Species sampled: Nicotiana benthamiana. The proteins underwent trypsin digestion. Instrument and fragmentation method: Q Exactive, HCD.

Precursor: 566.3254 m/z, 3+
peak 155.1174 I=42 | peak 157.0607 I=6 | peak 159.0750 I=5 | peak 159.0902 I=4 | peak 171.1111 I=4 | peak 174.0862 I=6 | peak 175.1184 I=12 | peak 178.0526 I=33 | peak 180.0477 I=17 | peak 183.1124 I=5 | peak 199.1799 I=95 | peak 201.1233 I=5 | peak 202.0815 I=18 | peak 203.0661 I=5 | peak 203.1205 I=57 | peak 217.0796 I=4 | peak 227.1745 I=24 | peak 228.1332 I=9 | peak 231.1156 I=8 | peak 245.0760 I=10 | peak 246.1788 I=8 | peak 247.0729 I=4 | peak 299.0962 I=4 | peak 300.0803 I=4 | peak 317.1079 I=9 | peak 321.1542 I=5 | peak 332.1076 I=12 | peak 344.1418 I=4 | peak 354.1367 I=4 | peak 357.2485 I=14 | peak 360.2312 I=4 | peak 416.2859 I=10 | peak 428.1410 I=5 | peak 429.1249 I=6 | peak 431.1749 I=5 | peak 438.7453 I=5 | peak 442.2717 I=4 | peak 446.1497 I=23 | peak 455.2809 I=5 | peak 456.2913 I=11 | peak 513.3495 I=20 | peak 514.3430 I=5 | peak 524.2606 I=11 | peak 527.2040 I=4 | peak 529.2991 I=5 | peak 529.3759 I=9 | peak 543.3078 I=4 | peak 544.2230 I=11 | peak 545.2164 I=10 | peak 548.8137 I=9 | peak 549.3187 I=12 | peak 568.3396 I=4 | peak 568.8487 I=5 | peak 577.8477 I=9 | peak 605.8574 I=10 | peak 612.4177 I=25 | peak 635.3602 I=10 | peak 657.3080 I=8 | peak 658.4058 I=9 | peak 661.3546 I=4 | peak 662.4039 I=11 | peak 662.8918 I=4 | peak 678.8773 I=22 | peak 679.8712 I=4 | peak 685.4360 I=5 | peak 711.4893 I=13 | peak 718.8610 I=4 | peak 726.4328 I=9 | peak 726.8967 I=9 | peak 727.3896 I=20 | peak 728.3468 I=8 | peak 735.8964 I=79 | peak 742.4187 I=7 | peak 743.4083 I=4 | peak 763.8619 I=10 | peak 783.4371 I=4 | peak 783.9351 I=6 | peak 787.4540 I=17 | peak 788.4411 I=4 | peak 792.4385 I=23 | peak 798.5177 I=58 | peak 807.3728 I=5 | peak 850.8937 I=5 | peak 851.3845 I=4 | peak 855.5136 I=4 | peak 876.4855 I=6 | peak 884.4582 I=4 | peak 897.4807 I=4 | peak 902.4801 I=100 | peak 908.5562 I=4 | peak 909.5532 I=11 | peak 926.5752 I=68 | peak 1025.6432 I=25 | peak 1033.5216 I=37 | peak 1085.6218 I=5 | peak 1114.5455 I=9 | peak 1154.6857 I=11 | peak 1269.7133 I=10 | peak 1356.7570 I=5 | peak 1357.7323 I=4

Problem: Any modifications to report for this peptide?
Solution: Negative.

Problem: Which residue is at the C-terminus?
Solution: Lysine, written K.

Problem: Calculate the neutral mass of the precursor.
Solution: 1695.954 Da. Working: subtract the proton mass 1.00728 from the m/z, then multiply by 3.

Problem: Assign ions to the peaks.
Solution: [(357.2485, "y3 +PIK"), (513.3495, "y4 +R"), (612.4177, "y5 +V"), (711.4893, "y6 +V"), (798.5177, "y7 +S"), (926.5752, "y8 +Q"), (1025.6432, "y9 +V"), (1154.6857, "y10 +E"), (577.8477, "y10++"), (1269.7133, "y11 +D"), (635.3602, "y11++"), (1356.7570, "y12 +S"), (678.8773, "y12++"), (735.8964, "y13++ +N"), (792.4385, "y14++ +I"), (227.1745, "b2 +II"), (909.5532, "y8-NH3"), (455.2809, "y8-NH3++"), (726.8967, "y13-H2O++"), (727.3896, "y13-NH3++"), (783.4371, "y14-H2O++"), (199.1799, "a2"), (174.0862, "internal-NS-CO"), (202.0815, "internal-NS"), (203.0661, "internal-SD"), (217.0796, "internal-DE-CO"), (228.1332, "internal-IN"), (245.0760, "internal-DE"), (299.0962, "internal-NSD-H2O"), (317.1079, "internal-NSD"), (332.1076, "internal-SDE"), (344.1418, "internal-DEV"), (431.1749, "internal-SDEV"), (446.1497, "internal-NSDE"), (783.9351, "y14-H2O++ iso1")]

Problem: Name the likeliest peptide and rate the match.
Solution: IINSDEVQSVVRPIK [very strong]

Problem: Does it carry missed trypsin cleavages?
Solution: No, none.

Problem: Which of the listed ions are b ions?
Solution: b2.